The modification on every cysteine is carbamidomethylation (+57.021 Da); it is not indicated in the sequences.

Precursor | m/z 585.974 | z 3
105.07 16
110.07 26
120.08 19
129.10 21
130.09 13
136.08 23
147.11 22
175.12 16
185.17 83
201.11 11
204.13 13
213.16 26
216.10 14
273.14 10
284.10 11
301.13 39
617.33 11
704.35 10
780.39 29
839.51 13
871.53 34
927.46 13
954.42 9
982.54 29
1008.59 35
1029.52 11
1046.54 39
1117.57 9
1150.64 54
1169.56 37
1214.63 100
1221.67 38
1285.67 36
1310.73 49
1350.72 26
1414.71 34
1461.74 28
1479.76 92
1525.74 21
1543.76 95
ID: VIEEAPAPGLSVDM[+15.9949]RR
Estimated probability: 90%
Mods: oxidation on M14; Calculated monoisotopic mass: 1754.8985 Da; Intensity explained: 58%; Cleavages seen: 7 of 15; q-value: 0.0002; Protein match: 3-methylcrotonyl-CoA carboxylase, putative (Tb08.10K10.840, Q57YQ4); Position in protein: 248-263; Neutral mass: 1754.900 Da
Fragment annotation:
175.12  y1
185.17  a2
213.16  b2
982.54  y9-CH4SO
1029.52  y9-NH3
1046.54  y9
1117.57  y10
1150.64  y11-CH4SO
1214.63  y11
1221.67  y12-CH4SO
1285.67  y12
1350.72  y13-CH4SO
1414.71  y13
1479.76  y14-CH4SO
1525.74  y14-H2O
1543.76  y14

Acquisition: Origin (species): Trypanosoma brucei. Conditions of this sample: material: cells; time: bloodstream form. Digestion enzyme: trypsin. Instrument = Q Exactive. Fragment m/z values are singly charged equivalents where a charge could be assigned, and as recorded otherwise.